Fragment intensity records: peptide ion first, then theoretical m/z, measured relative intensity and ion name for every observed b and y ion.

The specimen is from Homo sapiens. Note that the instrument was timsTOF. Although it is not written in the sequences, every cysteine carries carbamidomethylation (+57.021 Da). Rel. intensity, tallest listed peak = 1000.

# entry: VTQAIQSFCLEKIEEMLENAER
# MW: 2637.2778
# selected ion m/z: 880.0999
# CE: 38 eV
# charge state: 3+
{329.18, 590} [b3+]
{400.22, 880} [b4+]
{489.24, 556} [y4+]
{513.30, 735} [b5+]
{618.28, 453} [y5+]
{641.36, 573} [b6+]
{681.34, 308} [y11++]
{728.39, 188} [b7+]
{731.37, 444} [y6+]
{759.90, 539} [b13++]
{802.40, 675} [y13++]
{824.42, 385} [b14++]
{862.41, 470} [y7+]
{882.42, 248} [y14++]
{991.45, 444} [y8+]
{999.47, 1000} [y16++]
{1063.50, 778} [y17++]
{1120.04, 675} [y18++]
{1120.49, 598} [y9+]
{1155.56, 872} [y19++]
{1219.59, 427} [y20++]
{1232.59, 444} [b21++]
{1233.58, 632} [y10+]
{1270.11, 453} [y21++]
{1490.72, 231} [y12+]
$$$$

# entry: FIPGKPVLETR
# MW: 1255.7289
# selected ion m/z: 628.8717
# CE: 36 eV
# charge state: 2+
{276.17, 199} [y2+]
{518.29, 183} [y4+]
{617.36, 199} [y5+]
{714.41, 1000} [y6+]
{842.51, 118} [y7+]
{899.53, 256} [y8+]
{996.58, 195} [y9+]
$$$$

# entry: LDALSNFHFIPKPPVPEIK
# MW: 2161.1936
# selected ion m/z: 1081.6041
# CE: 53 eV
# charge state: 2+
{260.20, 571} [y2+]
{300.16, 571} [b3+]
{486.29, 1000} [y4+]
{614.31, 613} [b6+]
{682.41, 622} [y6+]
{779.47, 529} [y7+]
{898.44, 445} [b8+]
{1004.61, 403} [y9+]
{1045.51, 92} [b9+]
{1117.70, 395} [y10+]
{1264.77, 454} [y11+]
{1383.74, 403} [b12+]
$$$$

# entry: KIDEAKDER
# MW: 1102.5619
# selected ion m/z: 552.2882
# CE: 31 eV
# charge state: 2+
{304.16, 583} [y2+]
{486.26, 367} [b4+]
{618.32, 540} [y5+]
{685.39, 669} [b6+]
{747.36, 1000} [y6+]
{862.39, 489} [y7+]
{929.46, 396} [b8+]
{975.47, 252} [y8+]
$$$$

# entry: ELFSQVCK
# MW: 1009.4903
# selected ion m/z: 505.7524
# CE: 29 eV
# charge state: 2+
{307.14, 1000} [y2+]
{406.21, 879} [y3+]
{477.23, 218} [b4+]
{534.27, 339} [y4+]
{621.30, 994} [y5+]
{704.36, 315} [b6+]
{768.37, 582} [y6+]
{864.39, 249} [b7+]
{881.45, 188} [y7+]
$$$$

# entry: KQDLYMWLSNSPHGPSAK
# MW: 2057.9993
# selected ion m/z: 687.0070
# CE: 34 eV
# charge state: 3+
{257.16, 355} [b2+]
{347.19, 720} [y7++]
{372.19, 252} [b3+]
{402.23, 416} [y4+]
{447.73, 168} [y9++]
{459.26, 369} [y5+]
{483.23, 201} [b7++]
{485.27, 439} [b4+]
{491.24, 1000} [y10++]
{547.78, 332} [y11++]
{596.32, 271} [y6+]
{640.82, 575} [y12++]
{648.34, 369} [b5+]
{683.83, 505} [b11++]
{693.37, 622} [y7+]
{706.34, 243} [y13++]
{779.38, 547} [b6+]
{780.40, 752} [y8+]
{894.44, 481} [y9+]
{901.93, 378} [y16++]
{921.44, 491} [b16++]
{956.95, 173} [b17++]
{965.45, 360} [b7+]
{981.47, 477} [y10+]
{1094.56, 416} [y11+]
{1165.57, 187} [b9+]
{1280.64, 304} [y12+]
$$$$

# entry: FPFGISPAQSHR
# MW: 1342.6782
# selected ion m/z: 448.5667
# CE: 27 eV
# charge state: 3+
{312.18, 354} [y2+]
{348.18, 472} [y6++]
{391.70, 578} [y7++]
{399.21, 435} [y3+]
{449.22, 149} [b4+]
{527.27, 1000} [y4+]
{550.29, 652} [y10++]
{562.30, 472} [b5+]
{598.31, 261} [y5+]
{649.33, 665} [b6+]
{695.36, 596} [y6+]
{782.39, 633} [y7+]
{817.42, 404} [b8+]
{895.47, 317} [y8+]
{952.50, 199} [y9+]
{1099.56, 124} [y10+]
$$$$

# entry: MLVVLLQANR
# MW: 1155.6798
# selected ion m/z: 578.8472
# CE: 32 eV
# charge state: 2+
{245.13, 468} [b2+]
{344.20, 787} [b3+]
{360.20, 397} [y3+]
{443.27, 575} [b4+]
{488.26, 475} [y4+]
{556.35, 333} [b5+]
{601.34, 340} [y5+]
{669.44, 284} [b6+]
{714.43, 894} [y6+]
{813.49, 1000} [y7+]
{912.56, 589} [y8+]
$$$$

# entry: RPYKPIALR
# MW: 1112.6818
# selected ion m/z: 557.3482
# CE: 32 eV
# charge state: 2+
{569.38, 867} [y5+]
{697.47, 294} [y6+]
{755.46, 1000} [b6+]
{826.49, 175} [b7+]
{860.54, 406} [y7+]
{939.58, 497} [b8+]
{957.59, 280} [y8+]
$$$$

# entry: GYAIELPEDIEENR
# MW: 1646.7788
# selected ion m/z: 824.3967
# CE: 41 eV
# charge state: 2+
{289.16, 193} [y2+]
{292.13, 341} [b3+]
{405.21, 638} [b4+]
{534.26, 1000} [b5+]
{547.25, 236} [y4+]
{647.34, 257} [b6+]
{660.33, 260} [y5+]
{744.39, 88} [b7+]
{775.36, 184} [y6+]
{904.40, 181} [y7+]
{988.46, 57} [b9+]
{1001.45, 547} [y8+]
{1101.55, 172} [b10+]
{1114.54, 112} [y9+]
{1243.58, 218} [y10+]
{1356.66, 112} [y11+]
$$$$

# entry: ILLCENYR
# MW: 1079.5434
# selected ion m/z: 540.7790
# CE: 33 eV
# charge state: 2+
{452.23, 483} [y3+]
{581.27, 270} [y4+]
{741.30, 320} [y5+]
{854.38, 1000} [y6+]
{967.47, 169} [y7+]
$$$$

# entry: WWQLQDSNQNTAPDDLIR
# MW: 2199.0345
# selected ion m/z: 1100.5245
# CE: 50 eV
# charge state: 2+
{501.22, 1000} [b3+]
{516.31, 62} [y4+]
{614.31, 410} [b4+]
{631.34, 323} [y5+]
{728.39, 484} [y6+]
{742.37, 311} [b5+]
{799.43, 317} [y7+]
{900.48, 224} [y8+]
{1014.52, 391} [y9+]
{1058.47, 62} [b8+]
{1142.58, 161} [y10+]
{1256.62, 137} [y11+]
{1300.57, 273} [b10+]
{1343.66, 603} [y12+]
{1458.68, 273} [y13+]
{1586.74, 236} [y14+]
$$$$

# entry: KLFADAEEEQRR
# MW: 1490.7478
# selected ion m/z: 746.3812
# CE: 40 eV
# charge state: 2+
{331.22, 457} [y2+]
{459.28, 243} [y3+]
{575.32, 407} [b5+]
{588.32, 243} [y4+]
{646.36, 293} [b6+]
{775.40, 493} [b7+]
{846.41, 872} [y6+]
{917.44, 64} [y7+]
{1033.48, 143} [b9+]
{1103.51, 221} [y9+]
{1250.58, 1000} [y10+]
{1317.64, 307} [b11+]
$$$$

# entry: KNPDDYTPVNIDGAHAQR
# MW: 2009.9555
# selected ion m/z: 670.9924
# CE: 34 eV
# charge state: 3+
{256.14, 975} [y4++]
{320.17, 710} [y6++]
{374.21, 327} [y3+]
{377.68, 434} [y7++]
{417.69, 478} [b7++]
{434.23, 943} [y8++]
{511.27, 459} [y4+]
{570.25, 365} [b5+]
{572.77, 1000} [b10++]
{582.31, 346} [y5+]
{589.31, 566} [y11++]
{639.33, 547} [y6+]
{639.83, 396} [y12++]
{733.32, 258} [b6+]
{750.85, 195} [b14++]
{754.36, 440} [y7+]
{834.36, 642} [b7+]
{836.39, 447} [y15++]
{867.44, 358} [y8+]
{884.92, 352} [y16++]
{981.49, 447} [y9+]
{1030.48, 447} [b9+]
{1080.55, 346} [y10+]
{1177.61, 453} [y11+]
$$$$